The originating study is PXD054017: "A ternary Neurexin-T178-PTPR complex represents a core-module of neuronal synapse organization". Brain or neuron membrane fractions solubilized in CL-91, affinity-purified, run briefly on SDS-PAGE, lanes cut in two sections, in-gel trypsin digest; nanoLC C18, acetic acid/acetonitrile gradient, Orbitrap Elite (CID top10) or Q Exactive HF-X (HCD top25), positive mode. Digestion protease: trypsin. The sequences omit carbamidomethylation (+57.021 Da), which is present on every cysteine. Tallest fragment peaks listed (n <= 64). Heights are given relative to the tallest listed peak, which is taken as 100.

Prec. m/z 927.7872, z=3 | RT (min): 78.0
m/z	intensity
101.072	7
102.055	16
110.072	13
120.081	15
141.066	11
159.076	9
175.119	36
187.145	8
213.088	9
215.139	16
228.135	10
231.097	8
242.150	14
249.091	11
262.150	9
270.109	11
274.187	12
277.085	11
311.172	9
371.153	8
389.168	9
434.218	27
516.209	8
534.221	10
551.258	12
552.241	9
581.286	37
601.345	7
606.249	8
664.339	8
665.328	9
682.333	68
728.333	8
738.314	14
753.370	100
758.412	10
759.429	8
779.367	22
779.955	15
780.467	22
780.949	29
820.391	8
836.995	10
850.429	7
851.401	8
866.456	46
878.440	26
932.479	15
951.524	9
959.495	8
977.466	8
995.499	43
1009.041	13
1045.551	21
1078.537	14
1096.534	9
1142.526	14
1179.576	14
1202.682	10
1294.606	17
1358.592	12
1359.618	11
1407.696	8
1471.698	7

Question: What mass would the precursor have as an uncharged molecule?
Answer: (m/z − 1.00728) × 3 = 2780.340 Da.

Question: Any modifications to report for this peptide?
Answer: Yes, as follows: oxidation on M16.

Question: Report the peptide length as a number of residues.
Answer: A total of 24 residues.

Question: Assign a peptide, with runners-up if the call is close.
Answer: GTETYGFIQVTLLDTM(ox)ELATFCVR (99%)

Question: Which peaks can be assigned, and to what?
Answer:
immonium Q	101.072
immonium E	102.055
immonium F	120.081
b2-H2O	141.066
b2	159.076
y1	175.119
int TL-CO	187.145
int TE-H2O	213.088
int TL	215.139
int QV	228.135
int TE	231.097
int IQ	242.150
int TM(ox)	249.091
b3-H2O	270.109
y2	274.187
int M(ox)E	277.085
b4-H2O	371.153
b4	389.168
y3	434.218
b5-H2O	534.221
y4	581.286
y5	682.333
b7-H2O	738.314
y6	753.370
y7	866.456
y8	995.499
y9-CH4SO	1078.537
b10	1096.534
y9	1142.526
b11-H2O	1179.576
y11-CH4SO	1294.606
y12-CH4SO	1407.696
y12	1471.698

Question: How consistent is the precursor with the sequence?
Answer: With a calculated m/z of 927.7873, the error comes to -0.1 ppm.

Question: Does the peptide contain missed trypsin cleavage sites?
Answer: Missed sites: 0.

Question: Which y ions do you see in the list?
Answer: y1, y2, y3, y4, y5, y6, y7, y8, y9 and y12.

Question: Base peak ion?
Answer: mz=753.370; ion=y6; description=the last 6 residues (ATFCVR), charge 1+